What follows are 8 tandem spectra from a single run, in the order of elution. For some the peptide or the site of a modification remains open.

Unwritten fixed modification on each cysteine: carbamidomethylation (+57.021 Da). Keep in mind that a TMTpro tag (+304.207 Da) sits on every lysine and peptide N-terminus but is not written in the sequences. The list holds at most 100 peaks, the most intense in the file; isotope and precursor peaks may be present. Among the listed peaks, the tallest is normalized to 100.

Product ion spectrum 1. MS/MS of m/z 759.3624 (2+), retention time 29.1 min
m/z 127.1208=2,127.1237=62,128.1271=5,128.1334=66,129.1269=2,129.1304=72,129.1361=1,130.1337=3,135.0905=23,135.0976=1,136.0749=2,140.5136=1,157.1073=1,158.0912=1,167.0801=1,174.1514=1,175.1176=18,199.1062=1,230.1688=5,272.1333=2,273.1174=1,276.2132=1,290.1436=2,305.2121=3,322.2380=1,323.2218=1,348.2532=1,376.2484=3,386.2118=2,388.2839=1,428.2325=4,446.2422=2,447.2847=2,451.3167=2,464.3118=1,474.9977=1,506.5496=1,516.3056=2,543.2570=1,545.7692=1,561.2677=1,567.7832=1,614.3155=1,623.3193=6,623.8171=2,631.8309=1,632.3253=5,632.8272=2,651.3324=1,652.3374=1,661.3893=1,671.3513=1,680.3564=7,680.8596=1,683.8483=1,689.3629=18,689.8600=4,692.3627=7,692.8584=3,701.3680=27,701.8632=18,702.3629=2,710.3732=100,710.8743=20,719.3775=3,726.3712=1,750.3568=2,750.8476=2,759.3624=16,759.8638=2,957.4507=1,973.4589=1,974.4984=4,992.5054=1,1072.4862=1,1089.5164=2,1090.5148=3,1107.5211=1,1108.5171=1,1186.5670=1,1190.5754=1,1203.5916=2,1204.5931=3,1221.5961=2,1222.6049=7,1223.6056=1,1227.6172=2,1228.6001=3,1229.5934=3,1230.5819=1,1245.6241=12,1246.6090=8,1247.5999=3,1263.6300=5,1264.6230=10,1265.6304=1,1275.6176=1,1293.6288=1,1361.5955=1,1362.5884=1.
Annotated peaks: 175.1176 -> y1+ | 290.1436 -> y2+ | 446.2422 -> y3+ | 561.2677 -> y4+ | 376.2484 -> b1+ | 447.2847 -> b2+ | 957.4507 -> b6+ | 1072.4862 -> b7+ | 157.1073 -> y1-H2O+ | 158.0912 -> y1-NH3+ | 272.1333 -> y2-H2O+ | 273.1174 -> y2-NH3+ | 428.2325 -> y3-H2O+ | 543.2570 -> y4-H2O+ | 973.4589 -> y8-H3PO4+ | 516.3056 -> b3-H3PO4+ | 974.4984 -> b7-H3PO4+ | 1245.6241 -> b9-H3PO4+ | 623.3193 -> b9-H3PO4++ | 348.2532 -> a1+ | 710.3732 -> p-H3PO4++ | 750.3568 -> p-H2O++ | 750.8476 -> p-NH3++ | 759.3624 -> p++ | 305.2121 -> intact tag | 127.1208 -> tag reporter | 127.1237 -> tag reporter | 128.1271 -> tag reporter | 128.1334 -> tag reporter | 129.1269 -> tag reporter | 129.1304 -> tag reporter | 129.1361 -> tag reporter | 130.1337 -> tag reporter | 623.8171 -> b9-H3PO4++ isotope | 710.8743 -> p-H3PO4++ isotope | 759.8638 -> p++ isotope
Putative peptide: AAS[Phospho]LTEDRDR (good); else AASLT[Phospho]EDRDR (speculative)
PTMs: phosphorylation on S3; Bonds covered: 6 of 9; Order not fixed by the main ion series: S3-E6

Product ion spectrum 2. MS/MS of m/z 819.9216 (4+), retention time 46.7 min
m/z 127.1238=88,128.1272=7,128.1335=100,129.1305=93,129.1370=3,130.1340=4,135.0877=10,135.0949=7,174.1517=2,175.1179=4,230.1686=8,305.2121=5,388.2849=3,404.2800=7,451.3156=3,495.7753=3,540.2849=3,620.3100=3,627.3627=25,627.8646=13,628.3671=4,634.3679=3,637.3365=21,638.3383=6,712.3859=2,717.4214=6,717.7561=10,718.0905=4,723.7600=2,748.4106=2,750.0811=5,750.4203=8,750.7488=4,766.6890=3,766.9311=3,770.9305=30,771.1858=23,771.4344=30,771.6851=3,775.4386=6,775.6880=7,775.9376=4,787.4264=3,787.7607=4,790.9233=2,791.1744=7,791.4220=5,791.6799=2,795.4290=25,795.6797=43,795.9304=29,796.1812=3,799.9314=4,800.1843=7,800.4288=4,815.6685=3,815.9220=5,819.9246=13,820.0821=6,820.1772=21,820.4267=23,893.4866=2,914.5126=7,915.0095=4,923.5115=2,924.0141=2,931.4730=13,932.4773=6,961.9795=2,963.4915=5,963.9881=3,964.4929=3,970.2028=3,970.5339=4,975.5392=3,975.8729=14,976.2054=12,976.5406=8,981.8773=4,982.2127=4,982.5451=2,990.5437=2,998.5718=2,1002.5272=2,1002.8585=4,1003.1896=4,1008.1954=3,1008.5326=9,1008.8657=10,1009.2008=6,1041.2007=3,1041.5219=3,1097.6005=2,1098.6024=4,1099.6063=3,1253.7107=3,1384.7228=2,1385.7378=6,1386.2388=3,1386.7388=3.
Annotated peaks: 175.1179 -> y1+ | 540.2849 -> y5+ | 637.3365 -> y6+ | 1253.7107 -> y9+ | 627.3627 -> y9++ | 750.0811 -> y15+++ | 404.2800 -> b1+ | 634.3679 -> b3+ | 748.4106 -> b4+ | 620.3100 -> y6-NH3+ | 787.4264 -> b5-H2O+ | 931.4730 -> b7-H3PO4+ | 963.4915 -> b13-H3PO4++ | 795.4290 -> p-H3PO4++++ | 815.6685 -> p-NH3++++ | 819.9246 -> p++++ | 305.2121 -> intact tag | 127.1238 -> tag reporter | 128.1272 -> tag reporter | 128.1335 -> tag reporter | 129.1305 -> tag reporter | 129.1370 -> tag reporter | 130.1340 -> tag reporter | 627.8646 -> y9++ isotope | 628.3671 -> y9++ 2nd isotope | 638.3383 -> y6+ isotope | 750.4203 -> y15+++ isotope | 750.7488 -> y15+++ 2nd isotope | 795.6797 -> p-H3PO4++++ isotope | 795.9304 -> p-H3PO4++++ 2nd isotope | 796.1812 -> p-H3PO4++++ 3rd isotope | 815.9220 -> p-NH3++++ isotope | 820.1772 -> p++++ isotope | 820.4267 -> p++++ 2nd isotope | 932.4773 -> b7-H3PO4+ isotope | 963.9881 -> b13-H3PO4++ isotope | 964.4929 -> b13-H3PO4++ 2nd isotope
Putative peptide: VTENGGS[Phospho]PQGIKS[Phospho]PSKPPGPNR (firm)
PTMs: phosphorylation on S7 and phosphorylation on S13; Bonds covered: 8 of 21; Protein: Ras-responsive element-binding protein 1 (RREB1, Q92766); Organism: Homo sapiens; Order not fixed by the main ion series: T2-E3, G5-S7, P8-S13, P14-K16, P18-N21

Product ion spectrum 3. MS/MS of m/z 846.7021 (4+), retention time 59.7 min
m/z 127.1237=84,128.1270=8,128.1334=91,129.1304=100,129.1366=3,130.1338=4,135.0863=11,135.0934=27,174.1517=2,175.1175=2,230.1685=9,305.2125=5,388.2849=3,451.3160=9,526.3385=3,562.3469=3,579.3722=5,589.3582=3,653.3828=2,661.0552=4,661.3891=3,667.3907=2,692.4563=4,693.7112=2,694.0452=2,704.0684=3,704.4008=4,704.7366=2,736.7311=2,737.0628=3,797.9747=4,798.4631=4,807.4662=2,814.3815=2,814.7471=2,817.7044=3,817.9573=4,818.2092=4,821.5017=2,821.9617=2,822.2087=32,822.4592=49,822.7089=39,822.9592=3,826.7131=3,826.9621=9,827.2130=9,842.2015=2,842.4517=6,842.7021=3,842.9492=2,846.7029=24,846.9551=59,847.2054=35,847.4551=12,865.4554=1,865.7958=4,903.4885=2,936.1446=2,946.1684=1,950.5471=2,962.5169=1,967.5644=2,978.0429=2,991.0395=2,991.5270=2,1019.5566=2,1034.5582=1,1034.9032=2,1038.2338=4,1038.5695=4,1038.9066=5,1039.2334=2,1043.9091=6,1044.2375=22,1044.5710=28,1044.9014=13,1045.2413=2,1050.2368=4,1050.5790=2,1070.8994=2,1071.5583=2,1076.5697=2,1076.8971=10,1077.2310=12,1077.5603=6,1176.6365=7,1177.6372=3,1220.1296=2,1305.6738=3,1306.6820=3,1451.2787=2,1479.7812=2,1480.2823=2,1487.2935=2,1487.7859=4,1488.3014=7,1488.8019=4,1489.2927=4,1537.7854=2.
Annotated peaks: 451.3160 -> y1+ | 579.3722 -> y2+ | 692.4563 -> y3+ | 821.5017 -> y4+ | 950.5471 -> y5+ | 1176.6365 -> y7+ | 1305.6738 -> y8+ | 962.5169 -> y11++ | 991.0395 -> y12++ | 526.3385 -> b5++ | 693.7112 -> b12+++ | 736.7311 -> b13+++ | 562.3469 -> y2-NH3+ | 589.3582 -> b7-H3PO4++ | 653.3828 -> b8-H3PO4++ | 822.2087 -> p-H3PO4++++ | 842.2015 -> p-H2O++++ | 842.4517 -> p-NH3++++ | 846.7029 -> p++++ | 305.2125 -> intact tag | 127.1237 -> tag reporter | 128.1270 -> tag reporter | 128.1334 -> tag reporter | 129.1304 -> tag reporter | 129.1366 -> tag reporter | 130.1338 -> tag reporter | 694.0452 -> b12+++ isotope | 737.0628 -> b13+++ isotope | 822.4592 -> p-H3PO4++++ isotope | 822.7089 -> p-H3PO4++++ 2nd isotope | 822.9592 -> p-H3PO4++++ 3rd isotope | 842.7021 -> p-NH3++++ isotope | 842.9492 -> p-NH3++++ 2nd isotope | 846.9551 -> p++++ isotope | 847.2054 -> p++++ 2nd isotope | 847.4551 -> p++++ 3rd isotope | 1177.6372 -> y7+ isotope | 1306.6820 -> y8+ isotope
Putative peptide: GKGSLGS[Phospho]QGAKDEPEEELQK (good); else GKGS[Phospho]LGSQGAKDEPEEELQK (speculative)
PTMs: phosphorylation on S7; Bonds covered: 10 of 19; Protein: Treacle protein (TCOF1, Q13428); Organism: Homo sapiens; Order not fixed by the main ion series: G1-L5, G6-Q8, A10-D12, P14-E15

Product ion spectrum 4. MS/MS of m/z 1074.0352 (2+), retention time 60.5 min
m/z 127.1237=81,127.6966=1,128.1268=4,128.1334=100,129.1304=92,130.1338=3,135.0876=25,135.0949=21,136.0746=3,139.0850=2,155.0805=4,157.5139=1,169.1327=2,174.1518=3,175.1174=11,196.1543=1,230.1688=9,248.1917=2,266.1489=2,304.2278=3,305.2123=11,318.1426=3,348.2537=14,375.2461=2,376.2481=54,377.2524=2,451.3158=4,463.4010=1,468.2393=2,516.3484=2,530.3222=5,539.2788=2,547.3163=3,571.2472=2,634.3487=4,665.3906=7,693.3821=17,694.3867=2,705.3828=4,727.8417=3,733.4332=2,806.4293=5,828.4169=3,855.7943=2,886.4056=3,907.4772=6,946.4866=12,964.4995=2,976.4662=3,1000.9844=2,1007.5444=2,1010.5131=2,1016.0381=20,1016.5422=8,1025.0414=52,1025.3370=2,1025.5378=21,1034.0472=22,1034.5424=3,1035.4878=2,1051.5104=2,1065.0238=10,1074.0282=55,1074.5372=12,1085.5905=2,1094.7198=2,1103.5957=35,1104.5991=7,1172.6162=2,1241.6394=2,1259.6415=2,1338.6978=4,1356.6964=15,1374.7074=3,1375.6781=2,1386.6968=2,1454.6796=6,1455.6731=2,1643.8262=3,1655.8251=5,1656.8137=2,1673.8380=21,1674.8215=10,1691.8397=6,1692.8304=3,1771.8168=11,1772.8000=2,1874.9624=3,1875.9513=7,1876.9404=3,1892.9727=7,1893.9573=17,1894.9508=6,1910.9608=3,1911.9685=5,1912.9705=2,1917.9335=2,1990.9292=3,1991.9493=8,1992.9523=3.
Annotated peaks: 175.1174 -> y1+ | 547.3163 -> y5+ | 634.3487 -> y6+ | 705.3828 -> y7+ | 806.4293 -> y8+ | 907.4772 -> y9+ | 1103.5957 -> y11+ | 1454.6796 -> y14+ | 727.8417 -> y14++ | 1771.8168 -> y17+ | 886.4056 -> y17++ | 376.2481 -> b1+ | 530.3222 -> b3+ | 693.3821 -> b4+ | 1085.5905 -> y11-H2O+ | 1172.6162 -> y12-H3PO4+ | 1259.6415 -> y13-H3PO4+ | 1356.6964 -> y14-H3PO4+ | 1673.8380 -> y17-H3PO4+ | 946.4866 -> b7-H3PO4+ | 1874.9624 -> b17-H3PO4+ | 348.2537 -> a1+ | 665.3906 -> a4+ | 1025.0414 -> p-H3PO4++ | 1065.0238 -> p-H2O++ | 1074.0282 -> p++ | 155.0805 -> PG internal | 318.1426 -> PGY internal | 136.0746 -> Y immonium | 305.2123 -> intact tag | 127.1237 -> tag reporter | 128.1268 -> tag reporter | 128.1334 -> tag reporter | 129.1304 -> tag reporter | 130.1338 -> tag reporter | 377.2524 -> b1+ isotope | 694.3867 -> b4+ isotope | 1025.5378 -> p-H3PO4++ isotope | 1074.5372 -> p++ isotope | 1104.5991 -> y11+ isotope | 1455.6731 -> y14+ isotope
Putative peptide: APGYPSS[Phospho]PVTTASGTTLR (good); else APGYPS[Phospho]SPVTTASGTTLR (speculative)
PTMs: phosphorylation on S7; Bonds covered: 10 of 17; Protein: Chromodomain-helicase-DNA-binding protein 8 (CHD8, Q9HCK8); Organism: Homo sapiens; Order not fixed by the main ion series: P2-G3, P5-S7, P8-V9, G14-L17

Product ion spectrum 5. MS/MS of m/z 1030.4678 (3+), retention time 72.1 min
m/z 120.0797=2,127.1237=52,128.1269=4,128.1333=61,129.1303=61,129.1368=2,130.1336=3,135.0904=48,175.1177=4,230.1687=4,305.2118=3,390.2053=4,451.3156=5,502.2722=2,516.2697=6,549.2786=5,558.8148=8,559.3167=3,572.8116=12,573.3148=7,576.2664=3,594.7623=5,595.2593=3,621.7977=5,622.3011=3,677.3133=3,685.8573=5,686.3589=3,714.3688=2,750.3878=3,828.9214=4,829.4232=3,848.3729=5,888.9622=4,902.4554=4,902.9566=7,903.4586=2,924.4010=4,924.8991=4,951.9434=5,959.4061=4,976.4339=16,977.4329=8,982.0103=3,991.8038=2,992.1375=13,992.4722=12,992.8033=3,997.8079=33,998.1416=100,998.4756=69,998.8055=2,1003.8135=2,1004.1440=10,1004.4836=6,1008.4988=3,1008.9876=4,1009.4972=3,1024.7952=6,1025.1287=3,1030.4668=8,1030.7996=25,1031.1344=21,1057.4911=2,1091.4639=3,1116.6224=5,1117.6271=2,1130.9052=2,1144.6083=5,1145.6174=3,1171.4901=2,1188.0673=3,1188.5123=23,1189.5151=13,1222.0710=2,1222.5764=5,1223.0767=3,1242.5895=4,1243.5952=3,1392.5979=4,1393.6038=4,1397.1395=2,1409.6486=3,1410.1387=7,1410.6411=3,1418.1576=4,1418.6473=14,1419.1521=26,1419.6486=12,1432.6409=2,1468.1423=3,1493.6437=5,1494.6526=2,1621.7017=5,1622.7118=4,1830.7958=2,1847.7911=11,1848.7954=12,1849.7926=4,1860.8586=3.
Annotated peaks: 175.1177 -> y1+ | 390.2053 -> y3+ | 576.2664 -> y5+ | 677.3133 -> y6+ | 848.3729 -> y8+ | 976.4339 -> y9+ | 1091.4639 -> y10+ | 1188.5123 -> y11+ | 594.7623 -> y11++ | 1392.5979 -> y13+ | 1493.6437 -> y14+ | 1621.7017 -> y16+ | 1847.7911 -> y18+ | 924.4010 -> y18++ | 549.2786 -> b2+ | 1242.5895 -> b8+ | 621.7977 -> b8++ | 1057.4911 -> b17++ | 959.4061 -> y9-NH3+ | 1171.4901 -> y11-NH3+ | 1222.0710 -> y24-H3PO4++ | 516.2697 -> b7-H3PO4++ | 1144.6083 -> b8-H3PO4+ | 572.8116 -> b8-H3PO4++ | 685.8573 -> b10-H3PO4++ | 714.3688 -> b11-H3PO4++ | 828.9214 -> b14-H3PO4++ | 902.4554 -> b15-H3PO4++ | 1008.4988 -> b17-H3PO4++ | 997.8079 -> p-H3PO4+++ | 1024.7952 -> p-NH3+++ | 1030.4668 -> p+++ | 120.0797 -> F immonium | 305.2118 -> intact tag | 127.1237 -> tag reporter | 128.1269 -> tag reporter | 128.1333 -> tag reporter | 129.1303 -> tag reporter | 129.1368 -> tag reporter | 130.1336 -> tag reporter | 573.3148 -> b8-H3PO4++ isotope | 595.2593 -> y11++ isotope | 622.3011 -> b8++ isotope | 686.3589 -> b10-H3PO4++ isotope | 829.4232 -> b14-H3PO4++ isotope | 902.9566 -> b15-H3PO4++ isotope | 903.4586 -> b15-H3PO4++ 2nd isotope | 924.8991 -> y18++ isotope | 977.4329 -> y9+ isotope | 998.1416 -> p-H3PO4+++ isotope | 998.4756 -> p-H3PO4+++ 2nd isotope | 998.8055 -> p-H3PO4+++ 3rd isotope | 1025.1287 -> p-NH3+++ isotope | 1030.7996 -> p+++ isotope | 1031.1344 -> p+++ 2nd isotope | 1145.6174 -> b8-H3PO4+ isotope | 1189.5151 -> y11+ isotope | 1222.5764 -> y24-H3PO4++ isotope | 1223.0767 -> y24-H3PO4++ 2nd isotope | 1243.5952 -> b8+ isotope | 1393.6038 -> y13+ isotope | 1494.6526 -> y14+ isotope | 1622.7118 -> y16+ isotope | 1848.7954 -> y18+ isotope | 1849.7926 -> y18+ 2nd isotope
Putative peptide: EDS[Phospho]RGSLIPEGATGFPDQGNTGENTR (good); else EDSRGS[Phospho]LIPEGATGFPDQGNTGENTR (speculative)
PTMs: phosphorylation on S3; Bonds covered: 13 of 25; Protein: Dedicator of cytokinesis protein 11 (DOCK11, Q5JSL3); Organism: Homo sapiens; Order not fixed by the main ion series: E1-D2, S3-I8, P9-E10, G11-A12, G14-F15, G19-N20, G22-E23, N24-T25

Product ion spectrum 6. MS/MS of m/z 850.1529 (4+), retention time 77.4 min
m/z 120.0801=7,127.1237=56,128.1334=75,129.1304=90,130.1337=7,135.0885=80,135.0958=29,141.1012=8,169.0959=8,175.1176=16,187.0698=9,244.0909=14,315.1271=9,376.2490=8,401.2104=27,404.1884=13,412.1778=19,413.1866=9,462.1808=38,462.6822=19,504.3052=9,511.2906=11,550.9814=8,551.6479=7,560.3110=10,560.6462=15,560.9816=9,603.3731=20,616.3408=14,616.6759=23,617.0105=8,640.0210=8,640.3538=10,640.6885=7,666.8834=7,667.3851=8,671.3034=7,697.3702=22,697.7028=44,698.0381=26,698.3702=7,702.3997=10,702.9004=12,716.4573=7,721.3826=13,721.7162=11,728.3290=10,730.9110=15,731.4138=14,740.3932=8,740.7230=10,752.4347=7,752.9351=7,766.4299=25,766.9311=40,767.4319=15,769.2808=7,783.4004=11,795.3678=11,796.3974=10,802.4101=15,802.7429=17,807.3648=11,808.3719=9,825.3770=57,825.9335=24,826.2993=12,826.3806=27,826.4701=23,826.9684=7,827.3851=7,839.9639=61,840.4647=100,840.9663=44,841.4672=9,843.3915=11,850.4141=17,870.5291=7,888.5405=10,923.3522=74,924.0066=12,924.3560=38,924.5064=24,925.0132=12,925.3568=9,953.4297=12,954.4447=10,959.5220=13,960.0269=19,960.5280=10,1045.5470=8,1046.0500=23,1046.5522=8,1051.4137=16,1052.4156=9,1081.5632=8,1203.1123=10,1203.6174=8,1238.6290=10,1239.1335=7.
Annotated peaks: 175.1176 -> y1+ | 401.2104 -> y3+ | 769.2808 -> y7+ | 826.2993 -> y8+ | 923.3522 -> y9+ | 462.1808 -> y9++ | 1051.4137 -> y11+ | 376.2490 -> b1+ | 504.3052 -> b2+ | 603.3731 -> b3+ | 716.4573 -> b4+ | 888.5405 -> b6+ | 666.8834 -> b10++ | 702.3997 -> b11++ | 730.9110 -> b12++ | 766.4299 -> b13++ | 511.2906 -> b13+++ | 839.9639 -> b14++ | 560.3110 -> b14+++ | 924.0066 -> b16++ | 616.3408 -> b16+++ | 959.5220 -> b17++ | 640.0210 -> b17+++ | 1045.5470 -> b19++ | 697.3702 -> b19+++ | 671.3034 -> y7-H3PO4+ | 728.3290 -> y8-H3PO4+ | 825.3770 -> y9-H3PO4+ | 953.4297 -> y11-H3PO4+ | 870.5291 -> b6-H2O+ | 141.1012 -> PA-CO internal | 169.0959 -> PA internal | 187.0698 -> DA internal | 244.0909 -> AGD internal | 315.1271 -> AAGD internal | 412.1778 -> PAAGD internal | 120.0801 -> F immonium | 127.1237 -> tag reporter | 128.1334 -> tag reporter | 129.1304 -> tag reporter | 130.1337 -> tag reporter | 462.6822 -> y9++ isotope | 560.6462 -> b14+++ isotope | 560.9816 -> b14+++ 2nd isotope | 616.6759 -> b16+++ isotope | 617.0105 -> b16+++ 2nd isotope | 640.3538 -> b17+++ isotope | 640.6885 -> b17+++ 2nd isotope | 667.3851 -> b10++ isotope | 697.7028 -> b19+++ isotope | 698.0381 -> b19+++ 2nd isotope | 698.3702 -> b19+++ 3rd isotope | 702.9004 -> b11++ isotope | 731.4138 -> b12++ isotope | 766.9311 -> b13++ isotope | 767.4319 -> b13++ 2nd isotope | 826.3806 -> y9-H3PO4+ isotope | 827.3851 -> y9-H3PO4+ 2nd isotope | 840.4647 -> b14++ isotope | 840.9663 -> b14++ 2nd isotope | 841.4672 -> b14++ 3rd isotope | 924.3560 -> y9+ isotope | 924.5064 -> b16++ isotope | 925.0132 -> b16++ 2nd isotope | 925.3568 -> y9+ 2nd isotope | 960.0269 -> b17++ isotope | 960.5280 -> b17++ 2nd isotope | 1052.4156 -> y11+ isotope
Putative peptide: AQVLATIHGHAGAFPAAGDAGEGAPGGGSS[Phospho]PER (fair); else AQVLATIHGHAGAFPAAGDAGEGAPGGGS[Phospho]SPER (speculative)
Protein: Proline and serine-rich protein 2 (PROSER2, Q86WR7); Organism: Homo sapiens

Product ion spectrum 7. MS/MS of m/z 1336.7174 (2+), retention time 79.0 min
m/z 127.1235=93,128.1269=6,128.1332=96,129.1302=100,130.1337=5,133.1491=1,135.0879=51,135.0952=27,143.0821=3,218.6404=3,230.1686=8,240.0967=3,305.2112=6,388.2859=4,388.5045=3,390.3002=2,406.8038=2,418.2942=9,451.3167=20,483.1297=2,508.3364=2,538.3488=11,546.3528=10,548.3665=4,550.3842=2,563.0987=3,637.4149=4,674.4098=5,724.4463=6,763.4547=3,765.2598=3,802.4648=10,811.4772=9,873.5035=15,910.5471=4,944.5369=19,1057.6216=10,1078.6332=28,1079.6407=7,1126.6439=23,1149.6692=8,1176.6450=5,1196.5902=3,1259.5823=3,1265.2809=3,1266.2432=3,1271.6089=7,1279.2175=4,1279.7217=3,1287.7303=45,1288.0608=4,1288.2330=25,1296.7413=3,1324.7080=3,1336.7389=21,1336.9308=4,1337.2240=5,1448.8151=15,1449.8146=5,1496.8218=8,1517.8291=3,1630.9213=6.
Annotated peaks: 451.3167 -> y1+ | 538.3488 -> y2+ | 637.4149 -> y3+ | 724.4463 -> y4+ | 811.4772 -> y5+ | 910.5471 -> y6+ | 1078.6332 -> y8+ | 1149.6692 -> y9+ | 1448.8151 -> y12+ | 418.2942 -> b1+ | 546.3528 -> b2+ | 674.4098 -> b3+ | 802.4648 -> b4+ | 873.5035 -> b5+ | 944.5369 -> b6+ | 1057.6216 -> b7+ | 1517.8291 -> y13-H3PO4+ | 1630.9213 -> y14-H3PO4+ | 1126.6439 -> b8-H3PO4+ | 1496.8218 -> b12-H3PO4+ | 390.3002 -> a1+ | 1287.7303 -> p-H3PO4++ | 143.0821 -> AA internal | 305.2112 -> intact tag | 127.1235 -> tag reporter | 128.1269 -> tag reporter | 128.1332 -> tag reporter | 129.1302 -> tag reporter | 130.1337 -> tag reporter | 133.1491 -> tag reporter | 1079.6407 -> y8+ isotope | 1288.2330 -> p-H3PO4++ isotope | 1449.8146 -> y12+ isotope
Putative peptide: LQQQAALS[Phospho]PTTAPAVSSVSK (firm)
PTMs: phosphorylation on S8; Bonds covered: 16 of 19; Order not fixed by the main ion series: P9-T11, P13-A14

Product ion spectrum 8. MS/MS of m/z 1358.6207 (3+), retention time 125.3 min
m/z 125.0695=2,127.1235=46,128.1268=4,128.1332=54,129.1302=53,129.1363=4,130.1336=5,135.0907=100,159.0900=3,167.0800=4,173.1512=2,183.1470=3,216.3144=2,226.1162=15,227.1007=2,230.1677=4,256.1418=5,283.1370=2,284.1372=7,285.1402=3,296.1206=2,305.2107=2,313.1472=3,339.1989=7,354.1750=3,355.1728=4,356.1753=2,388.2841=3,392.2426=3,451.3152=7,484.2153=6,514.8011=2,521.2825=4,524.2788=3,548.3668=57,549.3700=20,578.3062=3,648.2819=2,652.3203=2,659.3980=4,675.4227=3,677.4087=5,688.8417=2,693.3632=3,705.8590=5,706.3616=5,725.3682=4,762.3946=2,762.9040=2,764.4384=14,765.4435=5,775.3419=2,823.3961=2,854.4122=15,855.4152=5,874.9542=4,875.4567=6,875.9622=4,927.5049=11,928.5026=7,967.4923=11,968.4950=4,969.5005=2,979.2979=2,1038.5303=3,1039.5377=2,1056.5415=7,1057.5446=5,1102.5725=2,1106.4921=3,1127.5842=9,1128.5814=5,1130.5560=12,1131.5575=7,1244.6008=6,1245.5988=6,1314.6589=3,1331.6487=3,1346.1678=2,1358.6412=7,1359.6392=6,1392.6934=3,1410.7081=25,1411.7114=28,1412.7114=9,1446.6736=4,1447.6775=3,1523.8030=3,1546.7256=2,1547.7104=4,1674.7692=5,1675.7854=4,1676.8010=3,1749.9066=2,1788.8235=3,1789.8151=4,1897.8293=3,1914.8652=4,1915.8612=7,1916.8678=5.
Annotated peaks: 451.3152 -> y1+ | 548.3668 -> y2+ | 677.4087 -> y3+ | 764.4384 -> y4+ | 927.5049 -> y5+ | 1056.5415 -> y6+ | 1127.5842 -> y7+ | 1410.7081 -> y9+ | 705.8590 -> y9++ | 1523.8030 -> y10+ | 762.3946 -> y10++ | 874.9542 -> y12++ | 392.2426 -> b1+ | 521.2825 -> b2+ | 578.3062 -> b3+ | 725.3682 -> b4+ | 854.4122 -> b5+ | 967.4923 -> b6+ | 1130.5560 -> b7+ | 1244.6008 -> b8+ | 1546.7256 -> b11+ | 1674.7692 -> b12+ | 1788.8235 -> b13+ | 659.3980 -> y3-H2O+ | 1038.5303 -> y6-H2O+ | 1392.6934 -> y9-H2O+ | 1106.4921 -> y16-NH3++ | 1914.8652 -> b15-H3PO4+ | 226.1162 -> PQ internal | 227.1007 -> PE internal | 256.1418 -> PW-CO internal | 284.1372 -> PW internal | 313.1472 -> SPQ internal | 339.1989 -> PQL internal | 355.1728 -> PWA internal | 484.2153 -> PWAE internal | 652.3203 -> PESPQL internal | 693.3632 -> PQLPWA internal | 159.0900 -> W immonium | 305.2107 -> intact tag | 127.1235 -> tag reporter | 128.1268 -> tag reporter | 128.1332 -> tag reporter | 129.1302 -> tag reporter | 129.1363 -> tag reporter | 130.1336 -> tag reporter | 285.1402 -> PW internal isotope | 356.1753 -> PWA internal isotope | 549.3700 -> y2+ isotope | 706.3616 -> y9++ isotope | 765.4435 -> y4+ isotope | 855.4152 -> b5+ isotope | 875.4567 -> y12++ isotope | 875.9622 -> y12++ 2nd isotope | 928.5026 -> y5+ isotope | 968.4950 -> b6+ isotope | 969.5005 -> b6+ 2nd isotope | 1039.5377 -> y6-H2O+ isotope | 1057.5446 -> y6+ isotope | 1128.5814 -> y7+ isotope | 1131.5575 -> b7+ isotope | 1245.5988 -> b8+ isotope | 1411.7114 -> y9+ isotope | 1412.7114 -> y9+ 2nd isotope | 1675.7854 -> b12+ isotope | 1676.8010 -> b12+ 2nd isotope | 1789.8151 -> b13+ isotope | 1915.8612 -> b15-H3PO4+ isotope | 1916.8678 -> b15-H3PO4+ 2nd isotope
Putative peptide: SEGFELYNNSTQNGS[Phospho]PESPQLPWAEYSEPK (fair); else SEGFELYNNSTQNGSPES[Phospho]PQLPWAEYSEPK (speculative)
Protein: Afadin (AFDN, P55196); Organism: Homo sapiens

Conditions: Species listed for the study: Homo sapiens and Bos taurus. Recorded for this sample: strain: Expi293; material: cell line tryptic peptides; treatment: pooled quench conditions; extract: phosphopeptide enriched (Zr IMAC); pooled channels: Tris, hydroxylamine, methylamine quench. The proteins had been digested by trypsin. The fragmentation method was HCD, and the measurements were made on Orbitrap Ascend.